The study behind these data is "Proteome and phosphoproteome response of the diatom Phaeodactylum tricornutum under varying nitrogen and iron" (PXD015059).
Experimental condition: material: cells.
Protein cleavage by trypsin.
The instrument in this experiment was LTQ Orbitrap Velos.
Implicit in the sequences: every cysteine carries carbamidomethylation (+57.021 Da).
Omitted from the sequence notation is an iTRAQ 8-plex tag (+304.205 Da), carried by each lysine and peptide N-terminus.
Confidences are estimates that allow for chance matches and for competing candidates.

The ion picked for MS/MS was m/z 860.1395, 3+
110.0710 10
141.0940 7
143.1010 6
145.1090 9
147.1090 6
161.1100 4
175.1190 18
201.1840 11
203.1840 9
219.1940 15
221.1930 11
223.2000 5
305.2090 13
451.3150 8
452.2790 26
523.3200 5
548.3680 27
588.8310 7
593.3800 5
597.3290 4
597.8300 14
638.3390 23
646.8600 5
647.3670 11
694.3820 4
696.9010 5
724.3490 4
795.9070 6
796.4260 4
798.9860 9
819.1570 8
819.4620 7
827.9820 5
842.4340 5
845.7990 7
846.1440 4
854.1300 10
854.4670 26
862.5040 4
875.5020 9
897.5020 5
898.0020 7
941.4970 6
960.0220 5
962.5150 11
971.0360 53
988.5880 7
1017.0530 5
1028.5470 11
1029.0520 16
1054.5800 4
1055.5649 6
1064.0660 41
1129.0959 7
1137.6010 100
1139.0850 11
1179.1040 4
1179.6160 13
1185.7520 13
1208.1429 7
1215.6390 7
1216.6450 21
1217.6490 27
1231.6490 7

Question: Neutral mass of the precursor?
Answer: That works out to 2577.397 Da: (m/z − 1.00728) × 3.

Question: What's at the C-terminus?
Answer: That is arginine (R).

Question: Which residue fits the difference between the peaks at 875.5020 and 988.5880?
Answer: The gap equals 113.0860 and corresponds to leucine or isoleucine (L/I), which has a residue mass of 113.0841.

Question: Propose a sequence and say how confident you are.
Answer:
1. FADFGVLHRNELSGALTGLTR | high

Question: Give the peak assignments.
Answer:
971.0360: y18^2+
1064.0660: y20^2+
854.4670: precursor-NH3^3+
452.2790: b1
638.3390: b3
175.1190: y1
1029.0520: y19^2+ 13C
1028.5470: y19^2+
962.5150: y18-NH3^2+
854.1300: precursor-H2O^3+
110.0710: imm H
875.5020: y9
898.0020: y17^2+ 13C
1231.6490: y12
988.5880: y10
819.4620: y15^2+
941.4970: b6
1055.5649: y20-NH3^2+
795.9070: b11^2+
523.3200: b2
842.4340: b5
897.5020: y17^2+
960.0220: b15^2+
694.3820: y13^2+
1054.5800: b7

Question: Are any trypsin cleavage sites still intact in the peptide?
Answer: 1, namely after R9.

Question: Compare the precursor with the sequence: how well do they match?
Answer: The calculated m/z is 860.1396, so the error is -0.1 ppm.